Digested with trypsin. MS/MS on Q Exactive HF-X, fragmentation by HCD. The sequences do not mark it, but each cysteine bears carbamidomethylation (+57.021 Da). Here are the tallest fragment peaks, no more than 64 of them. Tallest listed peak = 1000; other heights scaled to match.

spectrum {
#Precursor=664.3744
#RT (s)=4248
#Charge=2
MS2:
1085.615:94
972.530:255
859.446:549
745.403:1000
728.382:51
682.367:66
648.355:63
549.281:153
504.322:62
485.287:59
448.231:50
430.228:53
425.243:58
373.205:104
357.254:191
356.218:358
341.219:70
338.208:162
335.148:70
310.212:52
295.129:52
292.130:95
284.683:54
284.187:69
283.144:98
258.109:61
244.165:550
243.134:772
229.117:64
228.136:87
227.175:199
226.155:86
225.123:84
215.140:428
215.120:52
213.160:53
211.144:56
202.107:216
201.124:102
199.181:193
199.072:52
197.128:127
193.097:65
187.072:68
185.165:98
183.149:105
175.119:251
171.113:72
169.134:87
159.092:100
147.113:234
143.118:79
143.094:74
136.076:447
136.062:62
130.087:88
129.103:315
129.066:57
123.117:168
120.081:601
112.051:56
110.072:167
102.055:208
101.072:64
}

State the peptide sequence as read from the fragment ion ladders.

The 2+ precursor ion, m/z 664.3744, has neutral mass 1326.734 Da.

y ions: C-terminus first, starting mass water plus a proton (19.018):
y1 175.119: +156.101 = R
y2 335.148: +160.029 = C(+57.02)
y3 448.231: +113.083 = L/I
y4 549.281: +101.050 = T
y5 648.355: +99.074 = V
y6 745.403: +97.048 = P
y7 859.446: +114.043 = N
y8 972.530: +113.084 = L/I
y9 1085.615: +113.085 = L/I
Between the last y ion and the whole peptide (MH+): 242.13 = a mass that would fit E + L/I, or K + N

b series, read from the N-terminus, starting from a proton (1.007):
b2 243.134: +242.127 = a mass that would fit E + L/I, or K + N
b3 356.218: +113.084 = L/I

These steps get as far as [gap 242.127]LLNPVTLCR, leaving the gaps open. I and L are not distinguished.

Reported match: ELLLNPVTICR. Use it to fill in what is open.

EL accounts for the 242.127 gap (calc. 242.127).
Whole peptide: calculated 1326.733 Da, measured 1326.734.

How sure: near certain
Peak assignments:
- 745.40: y6
- 243.13: b2
- 859.45: y7
- 215.14: a2
- 356.22: b3
- 972.53: y8
- 175.12: y1
- 102.06: a1
- 227.18: int LL
- 199.18: int LL-28
- 338.21: b3-18
- 549.28: y4
- 197.13: int PV
- 373.21: y6^2
- 201.12: int VT
- 1085.62: y9
- 228.14: int LN
- 169.13: int PV-28
- 225.12: b2-18
- 335.15: y2
- 341.22: int LLN
- 648.36: y5
- 430.23: y7^2
- 728.38: y6-17
- 448.23: y3